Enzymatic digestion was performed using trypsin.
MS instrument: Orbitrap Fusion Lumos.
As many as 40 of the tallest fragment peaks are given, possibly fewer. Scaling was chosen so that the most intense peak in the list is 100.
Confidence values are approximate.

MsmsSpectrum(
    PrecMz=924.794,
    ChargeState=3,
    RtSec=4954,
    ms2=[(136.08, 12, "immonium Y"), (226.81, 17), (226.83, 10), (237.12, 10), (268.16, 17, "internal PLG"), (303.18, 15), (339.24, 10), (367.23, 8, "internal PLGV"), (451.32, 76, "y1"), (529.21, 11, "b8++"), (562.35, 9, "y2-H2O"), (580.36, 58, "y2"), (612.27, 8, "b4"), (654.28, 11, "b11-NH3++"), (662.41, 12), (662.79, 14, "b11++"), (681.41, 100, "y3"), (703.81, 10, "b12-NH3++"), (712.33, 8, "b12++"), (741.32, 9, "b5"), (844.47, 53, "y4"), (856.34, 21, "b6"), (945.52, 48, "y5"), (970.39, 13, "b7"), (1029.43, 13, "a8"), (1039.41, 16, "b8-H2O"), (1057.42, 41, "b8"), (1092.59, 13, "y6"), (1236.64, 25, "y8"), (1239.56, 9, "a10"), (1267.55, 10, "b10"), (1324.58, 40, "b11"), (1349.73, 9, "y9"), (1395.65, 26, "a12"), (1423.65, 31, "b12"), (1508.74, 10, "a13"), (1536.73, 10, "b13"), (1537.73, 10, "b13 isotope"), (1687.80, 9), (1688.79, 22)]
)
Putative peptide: YRYEEDNSPLGVIGSFTYTEK[+304.2071]
Conf.: high
Not ruled out: none
Monoisotopic mass: 2771.3615 Da | Intensity explained: 88% | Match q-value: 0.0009 | Measured neutral mass: 2771.360 Da | Residues the ladder does not order: Y1-E4, P9-L10, G14-S15